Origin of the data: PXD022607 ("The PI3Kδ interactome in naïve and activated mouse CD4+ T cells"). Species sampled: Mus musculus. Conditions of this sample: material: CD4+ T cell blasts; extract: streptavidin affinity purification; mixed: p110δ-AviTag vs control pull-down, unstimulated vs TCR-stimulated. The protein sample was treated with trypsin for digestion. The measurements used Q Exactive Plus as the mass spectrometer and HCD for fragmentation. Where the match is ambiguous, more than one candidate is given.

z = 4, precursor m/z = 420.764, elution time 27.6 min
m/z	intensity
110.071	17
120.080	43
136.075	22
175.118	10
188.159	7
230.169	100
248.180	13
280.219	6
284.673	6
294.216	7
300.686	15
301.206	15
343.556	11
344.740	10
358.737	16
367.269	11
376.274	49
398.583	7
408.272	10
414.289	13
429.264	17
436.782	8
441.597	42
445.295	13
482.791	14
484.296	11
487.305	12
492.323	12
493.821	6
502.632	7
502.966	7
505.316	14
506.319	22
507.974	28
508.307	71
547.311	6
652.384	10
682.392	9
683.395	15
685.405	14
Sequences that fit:
* (tmt)-K(tmt)EVGRFEK(tmt)	99%
Modified residues: a TMT 6/10/11-plex tag on the N-terminus, a TMT 6/10/11-plex tag on K1 and a TMT 6/10/11-plex tag on K8
Formula: C68[13C]12H133N16[15N]3O19
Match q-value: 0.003
Source protein: Sorting nexin-2 (Snx2, Q9CWK8)
Location: 473-480
Residues whose order the peaks leave open: none
Assignments: 376.274 is y1, 505.316 is y2, 652.384 is y3, 482.791 is y6++, 547.311 is y7++, 294.216 is b1++, 358.737 is b2++, 408.272 is b3++, 436.782 is b4++, 343.556 is b5+++, 487.305 is y2-H2O, 506.319 is b5-NH3++, 120.080 is imm. F, 230.169 is whole tag